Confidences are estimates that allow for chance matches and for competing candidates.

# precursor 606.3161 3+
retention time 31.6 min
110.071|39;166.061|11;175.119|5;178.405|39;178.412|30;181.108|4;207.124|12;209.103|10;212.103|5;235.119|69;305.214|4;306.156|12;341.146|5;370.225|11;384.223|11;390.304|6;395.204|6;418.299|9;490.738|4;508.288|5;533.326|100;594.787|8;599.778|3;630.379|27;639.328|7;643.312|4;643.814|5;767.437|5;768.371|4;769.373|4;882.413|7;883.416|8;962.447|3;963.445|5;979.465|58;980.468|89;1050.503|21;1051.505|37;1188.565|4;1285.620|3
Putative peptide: (+304.21)-IDPHAPNEMLYGR
How sure: 0.99
Not ruled out: none
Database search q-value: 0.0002
Order not shown by the fragments: Y11-G12
Peak annotations: 533.326 [b(2)], 235.119 [internal PH], 979.465 [y(8)], 110.071 [imm. H], 630.379 [b(3)], 1050.503 [y(9)], 207.124 [internal PH-28], 306.156 [internal PHA], 384.223 [b(4)^2], 209.103 [internal HA], 418.299 [b(1)], 639.328 [y(5)], 882.413 [y(7)], 395.204 [y(3)], 390.304 [a(1)], 341.146 [internal PNE], 508.288 [y(4)], 175.119 [y(1)], 767.437 [b(4)], 212.103 [internal PN], 305.214 [intact tag], 181.108 [internal HA-28], 768.371 [y(6)], 962.447 [y(8)-17]

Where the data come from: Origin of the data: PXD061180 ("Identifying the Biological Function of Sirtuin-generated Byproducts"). The sample comes from Homo sapiens. Experimental condition: strain: HCT116; material: cell lysate; extract: soluble fraction after 48-58 °C heat gradient; multiplexed treatments: water control, O-acetyl-ADP-ribose, ADP-ribose, nicotinamide, NAD, AMP (1 mM each). Proteins were subjected to digestion with trypsin. Instrument: Orbitrap Fusion Lumos (fragmentation by HCD).